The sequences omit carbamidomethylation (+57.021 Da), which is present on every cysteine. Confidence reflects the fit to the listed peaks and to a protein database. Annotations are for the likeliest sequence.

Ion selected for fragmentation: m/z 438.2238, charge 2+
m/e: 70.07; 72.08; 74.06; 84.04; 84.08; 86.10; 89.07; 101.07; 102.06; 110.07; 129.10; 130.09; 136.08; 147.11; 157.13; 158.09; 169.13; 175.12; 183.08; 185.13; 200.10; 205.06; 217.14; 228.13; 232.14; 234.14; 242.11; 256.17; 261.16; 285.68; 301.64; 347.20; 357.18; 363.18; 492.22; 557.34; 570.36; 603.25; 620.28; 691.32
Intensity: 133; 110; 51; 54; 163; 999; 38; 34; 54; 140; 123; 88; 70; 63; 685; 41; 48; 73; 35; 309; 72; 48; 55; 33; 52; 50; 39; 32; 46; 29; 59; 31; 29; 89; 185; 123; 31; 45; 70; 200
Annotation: 86.10 = immonium L/I, 157.13 = a2, 185.13 = b2, 691.32 = y6, 492.22 = y4, 363.18 = y3, 175.12 = y1, 200.10 = int. AQ, 620.28 = y5, 301.64 = y5-H2O++, 84.04 = immonium E-H2O, 102.06 = immonium E, 232.14 = y2, 603.25 = y5-NH3, 158.09 = y1-NH3, 101.07 = immonium Q, 256.17 = b3
Candidates:
* ALAQEMGR (prob. 0.99)
Mods: none | Monoisotopic mass: 874.4331 Da | Bond coverage: 6 of 7 | Protein match: glucuronosyltransferase (LOC115573261, A0A671YTP2) | Protein positions: 45-52 | Taxon: Sparus aurata

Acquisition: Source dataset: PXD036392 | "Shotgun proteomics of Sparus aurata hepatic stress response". The sample comes from Sparus aurata. Recorded for this sample: material: liver; trial: net handling; time: 45 days. The protein sample was treated with trypsin for digestion. These spectra were measured on Q Exactive.